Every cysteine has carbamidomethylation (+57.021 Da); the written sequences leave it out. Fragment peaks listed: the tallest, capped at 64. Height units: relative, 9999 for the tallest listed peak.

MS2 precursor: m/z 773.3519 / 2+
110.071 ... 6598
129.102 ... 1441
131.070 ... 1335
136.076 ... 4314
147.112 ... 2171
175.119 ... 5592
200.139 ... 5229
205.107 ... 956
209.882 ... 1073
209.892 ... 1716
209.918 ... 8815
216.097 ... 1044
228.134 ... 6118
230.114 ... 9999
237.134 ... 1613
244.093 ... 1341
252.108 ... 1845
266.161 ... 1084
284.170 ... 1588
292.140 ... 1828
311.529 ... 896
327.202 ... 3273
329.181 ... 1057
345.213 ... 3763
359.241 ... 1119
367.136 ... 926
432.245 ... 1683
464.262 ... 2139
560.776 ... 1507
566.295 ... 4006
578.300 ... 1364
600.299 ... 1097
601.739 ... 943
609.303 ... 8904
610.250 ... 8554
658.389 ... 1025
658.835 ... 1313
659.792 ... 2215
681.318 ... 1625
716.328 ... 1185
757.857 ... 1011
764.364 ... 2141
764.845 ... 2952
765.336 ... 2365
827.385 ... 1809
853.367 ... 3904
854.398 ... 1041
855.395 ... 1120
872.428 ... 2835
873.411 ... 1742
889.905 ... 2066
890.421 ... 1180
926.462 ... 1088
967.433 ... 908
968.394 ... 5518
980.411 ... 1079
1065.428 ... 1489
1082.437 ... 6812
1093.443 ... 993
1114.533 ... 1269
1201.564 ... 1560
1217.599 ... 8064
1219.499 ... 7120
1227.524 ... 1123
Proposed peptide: NLVHNN[Deamidated]GDDIYDR
ID confidence: 99%
Other possibilities: none
Mods: deamidation on N6; Monoisotopic mass: 1544.6855 Da
Fragment annotation:
ion	m/z
y10++	610.250
y10	1219.499
y9	1082.437
imm. H	110.071
b2	228.134
y1	175.119
y8	968.394
a2	200.139
imm. Y	136.076
y4	566.295
y7	853.367
b3	327.202
y11++	659.792
b4	464.262
int(HN)	252.108
y5	681.318
int(VH)	237.134
b5	578.300
y12++	716.328
b9	980.411
y10-NH3++	601.739
int(HNN[Deamidated])	367.136

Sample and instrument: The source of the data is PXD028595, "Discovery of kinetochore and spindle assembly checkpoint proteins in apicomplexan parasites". Sample source (organism): Plasmodium berghei anka. Sample conditions: strain: ANKA; extract: immunoprecipitation (on-bead digest). MS used: Q Exactive HF.